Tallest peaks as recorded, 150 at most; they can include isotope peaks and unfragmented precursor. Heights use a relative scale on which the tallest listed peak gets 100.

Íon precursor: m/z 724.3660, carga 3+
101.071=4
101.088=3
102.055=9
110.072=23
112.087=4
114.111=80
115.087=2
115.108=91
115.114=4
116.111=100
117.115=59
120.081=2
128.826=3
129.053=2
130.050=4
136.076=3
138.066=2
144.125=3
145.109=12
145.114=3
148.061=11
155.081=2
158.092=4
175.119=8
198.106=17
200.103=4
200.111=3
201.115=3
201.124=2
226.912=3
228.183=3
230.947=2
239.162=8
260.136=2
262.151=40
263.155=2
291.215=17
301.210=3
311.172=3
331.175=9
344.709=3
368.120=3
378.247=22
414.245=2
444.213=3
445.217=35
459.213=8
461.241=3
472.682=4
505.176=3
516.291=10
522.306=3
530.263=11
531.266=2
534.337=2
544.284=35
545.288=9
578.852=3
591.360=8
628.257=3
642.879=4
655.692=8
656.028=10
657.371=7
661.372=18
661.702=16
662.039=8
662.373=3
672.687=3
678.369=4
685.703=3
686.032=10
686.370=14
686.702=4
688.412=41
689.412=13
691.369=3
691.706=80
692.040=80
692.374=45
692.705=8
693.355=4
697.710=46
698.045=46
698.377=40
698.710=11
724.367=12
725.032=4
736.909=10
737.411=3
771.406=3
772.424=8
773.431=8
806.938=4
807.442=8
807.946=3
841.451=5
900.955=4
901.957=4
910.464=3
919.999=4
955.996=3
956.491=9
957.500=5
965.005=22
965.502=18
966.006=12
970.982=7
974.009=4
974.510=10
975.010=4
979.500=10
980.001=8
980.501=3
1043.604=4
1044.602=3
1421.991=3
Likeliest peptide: (itraq4)-RC(cam)S(ph)AGMGALAQRPGGVSK(itraq4), probability 99%
Chemical formula: C80[13C]6H152N29[15N]2O28PS2; Calculated monoisotopic mass: 2170.0744 Da; Share of listed intensity explained: 53%; Bond coverage: 14 of 17; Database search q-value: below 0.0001; Precursor neutral mass: 2170.076 Da; Order not fixed by the main ion series: G5-M6, A10-R12
Matched peaks: 291.22 [y1], 378.25 [y2], 239.16 [y3++], 534.34 [y4], 591.36 [y5], 688.41 [y6], 344.71 [y6++], 1043.60 [y9], 522.31 [y9++], 578.85 [y10++], 642.88 [y12++], 736.91 [y14++], 772.42 [y15++], 301.21 [b1], 461.24 [b2], 472.68 [b7++], 414.25 [y7-NH3++], 806.94 [y16-H3PO4++], 444.21 [b2-NH3], 530.26 [b3-H3PO4], 459.21 [b8-H3PO4++], 693.36 [b12-H3PO4++], 691.71 [precursor-H3PO4+++], 724.37 [precursor+++], 311.17 [PGGV internal], 101.07 [imm(Q)], 112.09 [imm(R-NH3)], 145.11 [whole tag], 114.11 [reporter ion], 115.11 [reporter ion], 115.11 [reporter ion], 116.11 [reporter ion], 117.12 [reporter ion], 531.27 [b3-H3PO4 isotope], 689.41 [y6 isotope], 692.04 [precursor-H3PO4+++ isotope], 692.37 [precursor-H3PO4+++ 2nd isotope], 692.71 [precursor-H3PO4+++ 3rd isotope], 737.41 [y14++ isotope], 1044.60 [y9 isotope]

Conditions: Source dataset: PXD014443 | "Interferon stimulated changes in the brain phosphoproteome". Organism: Mus musculus. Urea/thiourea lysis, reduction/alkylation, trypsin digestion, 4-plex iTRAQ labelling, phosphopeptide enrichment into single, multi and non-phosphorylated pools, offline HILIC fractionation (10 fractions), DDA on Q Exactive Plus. Sample details: material: primary astrocytes; extract: singly phosphorylated peptides; fraction: 2. The protease used was trypsin.